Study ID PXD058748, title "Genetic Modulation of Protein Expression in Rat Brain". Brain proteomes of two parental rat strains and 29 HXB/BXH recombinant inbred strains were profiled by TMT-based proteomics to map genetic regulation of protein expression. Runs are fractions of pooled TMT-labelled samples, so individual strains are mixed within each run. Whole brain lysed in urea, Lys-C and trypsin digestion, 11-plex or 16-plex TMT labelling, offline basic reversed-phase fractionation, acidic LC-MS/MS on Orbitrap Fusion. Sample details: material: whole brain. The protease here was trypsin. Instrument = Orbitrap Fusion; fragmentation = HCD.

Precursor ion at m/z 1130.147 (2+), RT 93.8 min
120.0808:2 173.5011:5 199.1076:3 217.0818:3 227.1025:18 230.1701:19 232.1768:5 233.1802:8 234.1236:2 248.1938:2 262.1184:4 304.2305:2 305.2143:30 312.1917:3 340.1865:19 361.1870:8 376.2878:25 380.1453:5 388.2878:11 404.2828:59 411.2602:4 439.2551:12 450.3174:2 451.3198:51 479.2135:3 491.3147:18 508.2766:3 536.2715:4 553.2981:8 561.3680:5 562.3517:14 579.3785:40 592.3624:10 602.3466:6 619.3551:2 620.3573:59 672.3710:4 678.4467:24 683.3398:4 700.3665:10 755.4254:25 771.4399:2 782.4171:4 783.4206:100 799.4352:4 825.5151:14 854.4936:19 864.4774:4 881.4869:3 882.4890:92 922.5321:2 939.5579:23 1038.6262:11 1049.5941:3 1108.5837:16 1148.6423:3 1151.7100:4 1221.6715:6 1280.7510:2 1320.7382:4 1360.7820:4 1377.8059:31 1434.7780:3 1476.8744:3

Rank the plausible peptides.
1. [+304.2071]-VSEYVPEIVNFVQK[+304.2071] - 99%

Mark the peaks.
y(1) 451.3198
y(2) 579.3785
y(3) 678.4467
y(4) 825.5151
y(5) 939.5579
y(6) 1038.6262
y(7) 1151.7100
y(8) 1280.7510
y(9) 1377.8059
y(10) 1476.8744
b(1) 404.2828
b(2) 491.3147
b(3) 620.3573
b(4) 783.4206
b(5) 882.4890
b(7) 1108.5837
b(8) 1221.6715
b(9) 1320.7382
b(10) 1434.7780
y(2)-H2O 561.3680
y(2)-NH3 562.3517
y(5)-NH3 922.5321
y(9)-NH3 1360.7820
b(3)-H2O 602.3466
b(5)-H2O 864.4774
a(1) 376.2878
a(3) 592.3624
a(4) 755.4254
a(5) 854.4936
PE-CO internal 199.1076
SE internal 217.0818
PE internal 227.1025
NF-CO internal 234.1236
NF internal 262.1184
PEI internal 340.1865
VNF internal 361.1870
SEY internal 380.1453
VPEI internal 439.2551
SEYV internal 479.2135
PEIVN internal 553.2981
PEIVNF internal 700.3665
imm F 120.0808
cleaved tag 305.2143

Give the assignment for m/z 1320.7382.
The ion observed at m/z 1320.7382 is b(9). It represents the first 9 residues (VSEYVPEIV), charge 1+.